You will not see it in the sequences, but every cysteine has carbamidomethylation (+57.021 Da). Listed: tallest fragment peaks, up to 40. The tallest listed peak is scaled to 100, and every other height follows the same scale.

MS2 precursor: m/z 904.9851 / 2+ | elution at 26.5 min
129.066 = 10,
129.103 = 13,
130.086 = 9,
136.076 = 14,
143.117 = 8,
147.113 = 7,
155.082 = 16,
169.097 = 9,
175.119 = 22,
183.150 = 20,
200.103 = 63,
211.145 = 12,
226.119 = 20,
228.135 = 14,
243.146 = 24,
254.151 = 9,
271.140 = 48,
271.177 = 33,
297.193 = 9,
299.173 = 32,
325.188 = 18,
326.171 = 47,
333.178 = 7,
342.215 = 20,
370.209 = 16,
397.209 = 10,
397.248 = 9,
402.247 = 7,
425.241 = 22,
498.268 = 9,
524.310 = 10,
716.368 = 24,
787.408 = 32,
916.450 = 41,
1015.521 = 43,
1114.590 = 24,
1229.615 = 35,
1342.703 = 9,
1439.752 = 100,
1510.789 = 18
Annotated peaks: y1 +R = 175.119 | y3 +VQ = 402.247 | y6 +GQE = 716.368 | y7 +A = 787.408 | y8 +E = 916.450 | y9 +V = 1015.521 | y10 +V = 1114.590 | y11 +D = 1229.615 | y12 +L = 1342.703 | y13 +P = 1439.752 | y14 +A = 1510.789 | b2 +AG = 129.066 | b3 +A = 200.103 | b4 +V = 299.173 | b5 +A = 370.209 | a4 = 271.177 | a5 = 342.215 | int. AP = 169.097 | int. PL-28 = 183.150 | int. PL = 211.145 | int. VQ = 228.135 | int. PLD = 326.171 | int. APLD = 397.209 | int. PLDV = 425.241 | int. PLDVV = 524.310
Best hit: AGAVAPLDVVEAGQEVQR, probability 0.99
Formula: C77H129N23O27 | Precursor error: +7.1 ppm | Bond coverage: 13 of 17 | Source protein: Putative Outer membrane efflux protein (NITMOv2_4293, A0A0K2GI97) | Location: 225-242 | Observed mass: 1807.956 Da

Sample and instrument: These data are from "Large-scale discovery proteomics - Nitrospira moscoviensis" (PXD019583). The biological material was derived from Nitrospira moscoviensis. Protein digestion was performed with trypsin. Instrument = Q Exactive.